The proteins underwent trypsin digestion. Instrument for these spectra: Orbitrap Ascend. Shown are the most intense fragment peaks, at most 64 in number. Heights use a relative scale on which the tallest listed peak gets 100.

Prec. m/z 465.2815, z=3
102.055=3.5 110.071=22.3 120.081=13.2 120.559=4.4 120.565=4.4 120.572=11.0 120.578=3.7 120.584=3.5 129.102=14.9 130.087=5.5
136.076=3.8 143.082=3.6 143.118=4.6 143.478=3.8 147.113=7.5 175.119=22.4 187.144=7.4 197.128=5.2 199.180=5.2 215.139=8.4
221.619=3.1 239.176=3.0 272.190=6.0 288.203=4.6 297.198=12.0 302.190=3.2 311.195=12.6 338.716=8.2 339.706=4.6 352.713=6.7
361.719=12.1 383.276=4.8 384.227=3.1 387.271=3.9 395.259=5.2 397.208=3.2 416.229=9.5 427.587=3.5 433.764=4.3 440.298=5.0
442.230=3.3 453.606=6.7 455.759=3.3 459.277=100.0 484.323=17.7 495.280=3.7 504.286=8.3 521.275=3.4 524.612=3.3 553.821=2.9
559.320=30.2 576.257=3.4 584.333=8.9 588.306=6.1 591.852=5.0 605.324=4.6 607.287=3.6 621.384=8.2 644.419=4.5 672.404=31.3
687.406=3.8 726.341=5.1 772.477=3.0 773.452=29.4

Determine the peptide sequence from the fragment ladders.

Given a precursor m/z of 465.2815 and a charge of 3+, the neutral mass equals 1392.823 Da.

y series | from C-terminus | start H2O + H+ (19.018):
y1 175.119: +156.101 = R
y2 288.203: +113.084 = L/I
y3 387.271: +99.068 = V
y4 559.320: +172.049 = D(+57.02)
y5 672.404: +113.084 = L/I
y6 773.452: +101.048 = T
End of the y ladder to MH+: 620.38 = residues left unassigned

b-ion ladder, read starting at the N-terminus, from a single proton (1.007):
b(n) 383.276: +382.269 = residues left unassigned
b(n) 484.323: +101.047 = T
b(n) 621.384: +137.061 = H

Result: [gap 382.269]THTLD(cam)VLR, incomplete where a mass is shown. Any L could be I.

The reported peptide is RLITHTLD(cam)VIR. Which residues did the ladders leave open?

The gap of 382.269 is RLI, calculated 382.269.
Peptide mass: 1392.820 Da (calculated).

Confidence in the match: 0.90
Annotated peaks: 110.071 imm. H, 175.119 y1, 187.144 internal IT-CO, 197.128 internal IT-H2O, 215.139 internal IT, 288.203 y2, 302.190 b5-H2O++, 311.195 b5++, 352.713 b6-H2O++, 361.719 b6++, 383.276 b3, 387.271 y3, 455.759 y7++, 459.277 precursor-H2O+++, 484.323 b4, 495.280 b8-H2O++, 504.286 b8++, 553.821 b9++, 559.320 y4, 621.384 b5, 672.404 y5, 773.452 y6